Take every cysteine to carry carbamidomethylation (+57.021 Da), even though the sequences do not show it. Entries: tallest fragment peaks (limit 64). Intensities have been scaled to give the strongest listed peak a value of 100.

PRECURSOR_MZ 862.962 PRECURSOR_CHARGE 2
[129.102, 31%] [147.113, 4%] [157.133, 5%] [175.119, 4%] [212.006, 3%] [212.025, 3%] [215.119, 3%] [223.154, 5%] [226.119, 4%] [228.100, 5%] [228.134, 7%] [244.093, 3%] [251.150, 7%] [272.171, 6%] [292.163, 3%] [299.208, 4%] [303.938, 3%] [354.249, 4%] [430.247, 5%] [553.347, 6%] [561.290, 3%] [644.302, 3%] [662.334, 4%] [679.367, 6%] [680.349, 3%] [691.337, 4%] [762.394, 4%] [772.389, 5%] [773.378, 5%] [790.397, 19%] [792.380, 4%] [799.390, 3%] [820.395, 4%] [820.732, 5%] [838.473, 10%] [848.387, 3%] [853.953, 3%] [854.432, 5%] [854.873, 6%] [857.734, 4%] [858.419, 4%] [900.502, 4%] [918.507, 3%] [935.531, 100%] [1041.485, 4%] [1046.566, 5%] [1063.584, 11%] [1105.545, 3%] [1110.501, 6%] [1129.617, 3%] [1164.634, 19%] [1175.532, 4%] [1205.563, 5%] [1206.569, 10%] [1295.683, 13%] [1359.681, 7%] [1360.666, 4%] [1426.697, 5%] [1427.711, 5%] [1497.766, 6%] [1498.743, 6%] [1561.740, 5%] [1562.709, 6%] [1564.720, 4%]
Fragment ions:
175.119 → y1+ +R
272.171 → y2+ +P
553.347 → y5+ +PAL
838.473 → y8+ +PST
935.531 → y9+ +P
1063.584 → y10+ +Q
1164.634 → y11+ +T
1295.683 → y12+ +M
1426.697 → y13+ +M
1497.766 → y14+ +A
299.208 → b3+ +KVA
430.247 → b4+ +M
561.290 → b5+ +M
662.334 → b6+ +T
790.397 → b7+ +Q
918.507 → y9-NH3+
1046.566 → y10-NH3+
772.389 → b7-H2O+
773.378 → b7-NH3+
853.953 → parent-H2O++
226.119 → int(QP)
1427.711 → y13+ isotope
ID: KVAMMTQPPSTPALPR
Assignment confidence: confident
Next best: nothing close
Modifications: none | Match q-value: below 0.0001 | From protein: Ryanodine receptor 1 (Ryr1, E9PZQ0) | Residues: 1396-1411 | Species: Mus musculus | Neutral mass: 1723.909 Da | Residues whose order the peaks leave open: K1-V2, P9-T11, P12-L14

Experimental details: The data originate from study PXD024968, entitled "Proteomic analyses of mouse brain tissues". Source organism: Mus musculus. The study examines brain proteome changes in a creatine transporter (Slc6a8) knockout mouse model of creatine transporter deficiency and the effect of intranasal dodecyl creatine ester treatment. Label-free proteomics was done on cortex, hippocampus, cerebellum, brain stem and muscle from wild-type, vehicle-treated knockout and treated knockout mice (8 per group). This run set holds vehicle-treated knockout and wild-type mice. Enzymatic digestion was performed using trypsin. Spectra were recorded on Q Exactive HF using HCD fragmentation.